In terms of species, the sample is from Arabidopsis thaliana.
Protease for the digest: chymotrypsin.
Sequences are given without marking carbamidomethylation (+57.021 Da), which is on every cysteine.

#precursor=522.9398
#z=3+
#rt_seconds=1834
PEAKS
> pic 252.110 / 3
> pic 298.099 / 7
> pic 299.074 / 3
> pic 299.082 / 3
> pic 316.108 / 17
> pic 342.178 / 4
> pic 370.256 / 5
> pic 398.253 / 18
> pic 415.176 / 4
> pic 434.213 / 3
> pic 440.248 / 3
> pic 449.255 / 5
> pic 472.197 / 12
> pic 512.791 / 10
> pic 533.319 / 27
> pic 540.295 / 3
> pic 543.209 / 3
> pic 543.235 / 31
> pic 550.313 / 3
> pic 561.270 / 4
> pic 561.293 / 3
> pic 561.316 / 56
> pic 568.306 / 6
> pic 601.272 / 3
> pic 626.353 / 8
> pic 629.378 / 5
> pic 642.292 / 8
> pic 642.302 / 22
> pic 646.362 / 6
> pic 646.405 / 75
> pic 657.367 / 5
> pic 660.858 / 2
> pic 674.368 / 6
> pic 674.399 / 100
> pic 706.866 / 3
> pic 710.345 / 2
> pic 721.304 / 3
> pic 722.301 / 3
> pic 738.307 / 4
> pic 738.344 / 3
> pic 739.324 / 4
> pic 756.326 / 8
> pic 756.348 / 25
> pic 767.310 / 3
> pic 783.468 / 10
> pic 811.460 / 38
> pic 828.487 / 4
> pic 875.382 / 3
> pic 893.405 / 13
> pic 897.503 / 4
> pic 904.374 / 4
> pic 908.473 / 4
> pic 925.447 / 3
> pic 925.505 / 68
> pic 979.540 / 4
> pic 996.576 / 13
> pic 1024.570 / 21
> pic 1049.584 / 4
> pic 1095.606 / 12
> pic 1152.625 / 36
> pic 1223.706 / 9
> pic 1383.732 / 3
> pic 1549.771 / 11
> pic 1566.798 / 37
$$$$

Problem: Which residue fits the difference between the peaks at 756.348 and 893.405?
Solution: That is a gap of 137.057, so it matches histidine (H) (residue mass 137.059).

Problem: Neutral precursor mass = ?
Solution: The expression (m/z − 1.00728) × 3 evaluates to 1565.798 Da.

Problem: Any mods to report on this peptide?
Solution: Negative.

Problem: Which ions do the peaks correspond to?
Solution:
HN internal 252.110
y2-H2O+ 298.099
y2+ 316.108
NVAG internal 342.178
a4+ 370.256
b4+ 398.253
y3+ 415.176
y4+ 472.197
b9++ 512.791
a5+ 533.319
y5+ 543.235
b5+ 561.316
b11-NH3++ 568.306
b12++ 626.353
y6+ 642.302
a6+ 646.405
b6-NH3+ 657.367
b6+ 674.399
y7-NH3+ 739.324
y7+ 756.348
a7+ 783.468
b7+ 811.460
y8+ 893.405
a8+ 897.503
b8-NH3+ 908.473
b8+ 925.505
a9+ 996.576
b9+ 1024.570
b10+ 1095.606
b11+ 1152.625
precursor+ 1566.798

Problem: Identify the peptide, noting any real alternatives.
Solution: RGLAYIHNVAGVCH
Probability correct: 99%

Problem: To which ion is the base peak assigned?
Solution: The ion observed at m/z 674.399 is b6+. It represents the first 6 residues (RGLAYI), charge 1+.

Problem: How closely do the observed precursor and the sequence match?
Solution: Computed m/z 522.9368, giving +5.8 ppm error.

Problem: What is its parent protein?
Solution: Shaggy-related protein kinase eta (ASK7, Q39011), residues 150 to 163; it is shared, with other genes numbering 3.